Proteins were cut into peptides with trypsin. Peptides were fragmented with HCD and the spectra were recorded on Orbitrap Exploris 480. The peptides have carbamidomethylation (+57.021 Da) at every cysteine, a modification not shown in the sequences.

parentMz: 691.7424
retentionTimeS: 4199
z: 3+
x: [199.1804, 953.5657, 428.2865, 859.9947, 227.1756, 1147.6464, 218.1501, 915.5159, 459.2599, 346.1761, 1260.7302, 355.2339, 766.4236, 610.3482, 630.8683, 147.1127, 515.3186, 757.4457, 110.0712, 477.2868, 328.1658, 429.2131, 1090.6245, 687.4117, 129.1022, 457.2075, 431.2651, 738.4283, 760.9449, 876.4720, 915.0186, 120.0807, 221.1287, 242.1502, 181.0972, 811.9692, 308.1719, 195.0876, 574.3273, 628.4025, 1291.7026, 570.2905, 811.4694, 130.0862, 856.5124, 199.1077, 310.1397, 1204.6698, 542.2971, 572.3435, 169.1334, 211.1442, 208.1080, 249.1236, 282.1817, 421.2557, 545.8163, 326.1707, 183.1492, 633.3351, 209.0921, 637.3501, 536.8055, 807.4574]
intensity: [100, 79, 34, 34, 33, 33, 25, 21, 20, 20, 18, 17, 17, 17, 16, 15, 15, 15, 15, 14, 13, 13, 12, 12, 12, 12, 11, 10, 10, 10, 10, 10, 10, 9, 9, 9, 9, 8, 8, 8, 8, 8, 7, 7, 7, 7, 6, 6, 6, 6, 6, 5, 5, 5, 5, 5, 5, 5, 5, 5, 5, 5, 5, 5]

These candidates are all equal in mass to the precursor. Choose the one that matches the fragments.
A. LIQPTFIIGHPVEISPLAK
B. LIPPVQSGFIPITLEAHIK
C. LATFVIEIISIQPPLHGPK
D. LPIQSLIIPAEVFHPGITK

Option A.

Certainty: 99%
Peak assignments: 110.0712: imm(H), 120.0807: imm(F), 129.1022: y1-H2O, 130.0862: y1-NH3, 147.1127: y1, 181.0972: int. PT-H2O, 183.1492: int. PL-CO, 195.0876: int. GH, 199.1077: int. PT, 199.1804: a2, 211.1442: int. PL, 218.1501: y2, 221.1287: int. TF-CO, 227.1756: b2, 242.1502: int. IQ, 249.1236: int. TF, 282.1817: int. PLA, 308.1719: int. IGH, 326.1707: int. PVE, 328.1658: int. PTF-H2O, 346.1761: int. PTF, 355.2339: b3, 421.2557: int. IIGH, 428.2865: y4, 431.2651: int. FIIG, 459.2599: int. PTFI, 477.2868: y9++, 515.3186: y5, 536.8055: y10-H2O++, 545.8163: y10++, 572.3435: int. PTFII, 574.3273: y11++, 628.4025: y6, 630.8683: y12++, 687.4117: y13++, 757.4457: y7, 760.9449: y14++, 811.4694: y15++, 811.9692: y15++ isotope, 856.5124: y8, 859.9947: y16++, 915.0186: y17-H2O++, 915.5159: y17-NH3++, 953.5657: y9, 1090.6245: y10, 1147.6464: y11, 1260.7302: y12